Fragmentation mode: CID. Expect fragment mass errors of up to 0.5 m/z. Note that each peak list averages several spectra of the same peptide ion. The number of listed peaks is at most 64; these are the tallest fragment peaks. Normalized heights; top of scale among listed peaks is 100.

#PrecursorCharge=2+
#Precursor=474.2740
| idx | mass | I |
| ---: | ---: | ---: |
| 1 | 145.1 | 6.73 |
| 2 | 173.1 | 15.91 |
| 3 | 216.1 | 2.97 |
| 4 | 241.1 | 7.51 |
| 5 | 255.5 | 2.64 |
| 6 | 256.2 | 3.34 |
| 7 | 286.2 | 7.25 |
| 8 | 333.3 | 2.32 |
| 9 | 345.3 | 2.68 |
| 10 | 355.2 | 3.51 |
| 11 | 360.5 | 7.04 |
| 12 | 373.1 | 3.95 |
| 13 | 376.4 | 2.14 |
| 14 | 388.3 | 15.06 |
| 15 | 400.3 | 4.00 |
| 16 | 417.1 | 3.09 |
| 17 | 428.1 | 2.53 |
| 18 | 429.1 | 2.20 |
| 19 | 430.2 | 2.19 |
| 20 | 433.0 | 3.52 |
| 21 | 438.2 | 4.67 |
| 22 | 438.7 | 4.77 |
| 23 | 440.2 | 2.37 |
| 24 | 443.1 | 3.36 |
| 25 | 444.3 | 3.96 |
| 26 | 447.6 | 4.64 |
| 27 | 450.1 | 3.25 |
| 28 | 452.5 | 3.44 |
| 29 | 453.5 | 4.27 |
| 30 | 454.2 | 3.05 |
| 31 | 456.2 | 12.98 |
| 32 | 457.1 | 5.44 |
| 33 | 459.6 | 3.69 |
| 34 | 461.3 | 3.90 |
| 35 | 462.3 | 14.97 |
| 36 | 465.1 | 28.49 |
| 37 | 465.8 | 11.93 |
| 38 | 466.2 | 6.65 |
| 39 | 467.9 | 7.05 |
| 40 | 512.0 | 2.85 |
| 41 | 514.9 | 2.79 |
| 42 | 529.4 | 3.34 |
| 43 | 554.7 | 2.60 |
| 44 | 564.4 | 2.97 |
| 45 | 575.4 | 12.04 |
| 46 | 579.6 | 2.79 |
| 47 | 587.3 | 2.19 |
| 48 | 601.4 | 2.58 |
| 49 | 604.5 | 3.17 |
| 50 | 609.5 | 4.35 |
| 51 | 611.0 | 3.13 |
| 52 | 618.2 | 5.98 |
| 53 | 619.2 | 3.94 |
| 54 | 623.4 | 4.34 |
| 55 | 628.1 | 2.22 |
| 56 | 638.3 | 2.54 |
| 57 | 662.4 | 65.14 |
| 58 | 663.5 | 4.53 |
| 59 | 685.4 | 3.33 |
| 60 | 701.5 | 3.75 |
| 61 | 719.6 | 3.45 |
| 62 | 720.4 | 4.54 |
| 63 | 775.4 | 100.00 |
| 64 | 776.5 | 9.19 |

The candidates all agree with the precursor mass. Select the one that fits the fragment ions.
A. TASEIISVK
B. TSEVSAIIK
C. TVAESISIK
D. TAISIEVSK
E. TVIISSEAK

D - TAISIEVSK.

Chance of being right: 99%
Peak labels:
* 145.1 = a(2)
* 173.1 = b(2)
* 286.2 = b(3)
* 333.3 = y(3)
* 355.2 = b(4)-H2O
* 388.3 = y(7) 2+
* 444.3 = y(4)-H2O
* 462.3 = y(4)
* 465.1 = p-H2O 2+
* 575.4 = y(5)
* 662.4 = y(6)
* 663.5 = y(6) isotope
* 775.4 = y(7)
* 776.5 = y(7) isotope